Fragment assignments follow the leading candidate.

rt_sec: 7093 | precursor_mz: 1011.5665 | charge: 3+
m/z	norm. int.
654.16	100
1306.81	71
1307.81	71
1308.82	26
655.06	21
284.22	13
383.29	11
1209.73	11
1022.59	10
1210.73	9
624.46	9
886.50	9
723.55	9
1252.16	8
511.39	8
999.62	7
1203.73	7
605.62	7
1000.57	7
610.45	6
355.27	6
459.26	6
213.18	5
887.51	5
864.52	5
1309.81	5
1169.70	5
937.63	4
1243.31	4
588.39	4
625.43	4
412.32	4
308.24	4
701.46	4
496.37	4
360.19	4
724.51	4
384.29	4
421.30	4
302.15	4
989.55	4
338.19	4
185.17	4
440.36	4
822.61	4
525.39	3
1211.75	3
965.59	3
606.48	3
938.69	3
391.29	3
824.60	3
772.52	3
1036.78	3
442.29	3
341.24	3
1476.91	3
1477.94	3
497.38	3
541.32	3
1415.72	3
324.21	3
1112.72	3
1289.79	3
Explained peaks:
185.17 → a(2)
213.18 → b(2)
284.22 → b(3)
355.27 → a(4)
360.19 → y(3)
383.29 → b(4)
384.29 → b(4) iso1
442.29 → y(4)-NH3
459.26 → y(4)
496.37 → b(5)
525.39 → a(6)
588.39 → y(5)
624.46 → b(7)
625.43 → b(7) iso1
654.16 → y(12)^2+
701.46 → y(6)
723.55 → b(8)
724.51 → b(8) iso1
772.52 → y(7)
822.61 → b(9)
886.50 → y(8)
887.51 → y(8) iso1
937.63 → b(10)
938.69 → b(10) iso1
989.55 → y(18)-H2O^2+
999.62 → y(9)
1036.78 → b(11)
1112.72 → y(10)
1209.73 → y(11)
1210.73 → y(11) iso1
1289.79 → y(12)-NH3
1306.81 → y(12)
1307.81 → y(12) iso1
1476.91 → y(14)
1477.94 → y(14) iso1
Sequence: IVAVIGAVVDVQFDEGLPPILNALEVQGR isolated at M+1
Confidence: fairly confident, 85%
Mods: none
Chemical formula: C138H227N35O41
Monoisotopic mass: 3030.6754 Da
Explained intensity: 70%
Source protein: ATP synthase F(1) complex subunit beta, mitochondrial (ATP5F1B, P06576)
Taxon: Homo sapiens
Precursor neutral mass: 3031.678 Da (M+1 peak)
Residues the ladder does not order: I1-V2, G6-A7, Q12-E15, G16-L17, Q27-R29

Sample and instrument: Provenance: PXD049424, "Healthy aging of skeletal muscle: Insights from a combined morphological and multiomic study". The sample was sourced from Homo sapiens. Conditions of this sample: material: skeletal muscle biopsy; clinical group: healthy (no neuromuscular disorder); extract: whole tissue protein lysate, tryptic digest. The protease here was trypsin. Data were collected with HCD fragmentation on Orbitrap Fusion Lumos. The fragment scans are low resolution (about ±0.5 m/z).